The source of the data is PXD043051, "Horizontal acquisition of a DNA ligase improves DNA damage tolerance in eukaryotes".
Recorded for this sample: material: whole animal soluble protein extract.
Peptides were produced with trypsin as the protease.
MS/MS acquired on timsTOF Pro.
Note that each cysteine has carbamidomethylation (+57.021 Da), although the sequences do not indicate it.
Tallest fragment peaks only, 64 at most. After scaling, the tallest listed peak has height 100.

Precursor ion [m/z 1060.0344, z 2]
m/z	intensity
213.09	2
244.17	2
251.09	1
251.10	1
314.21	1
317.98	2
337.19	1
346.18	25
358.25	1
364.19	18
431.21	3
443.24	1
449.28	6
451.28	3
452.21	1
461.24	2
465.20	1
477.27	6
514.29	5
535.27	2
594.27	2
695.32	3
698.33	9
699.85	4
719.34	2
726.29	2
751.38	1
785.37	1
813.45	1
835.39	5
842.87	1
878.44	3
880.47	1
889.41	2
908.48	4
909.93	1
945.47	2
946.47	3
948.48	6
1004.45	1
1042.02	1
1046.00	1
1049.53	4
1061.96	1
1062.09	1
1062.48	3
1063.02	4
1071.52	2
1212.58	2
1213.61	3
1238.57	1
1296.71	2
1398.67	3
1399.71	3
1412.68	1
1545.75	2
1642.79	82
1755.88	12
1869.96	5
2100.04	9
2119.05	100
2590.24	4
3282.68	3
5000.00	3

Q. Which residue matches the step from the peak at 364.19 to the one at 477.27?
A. That is a gap of 113.08, so it matches leucine or isoleucine (L/I) (residue mass 113.08).

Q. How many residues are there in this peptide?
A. Its length is 17 residues.

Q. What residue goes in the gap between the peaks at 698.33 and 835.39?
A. Observed 137.06, residue mass 137.06, matched to histidine (H).

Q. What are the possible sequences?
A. YSLIPFWYTLHYEASTK - almost certain

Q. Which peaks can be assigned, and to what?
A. 2119.05 p; 1642.79 y13; 346.18 b3-H2O; 364.19 b3; 1755.88 y14; 698.33 y6; 477.27 b4; 948.48 y8; 449.28 a4; 835.39 y7; 1049.53 y9; 699.85 y11^2; 695.32 internal-PFWYT; 878.44 y14^2; 1398.67 y11; 431.21 internal-PFW; 1212.58 y10; 594.27 internal-PFWY; 1545.75 y12; 535.27 y5; 251.10 b2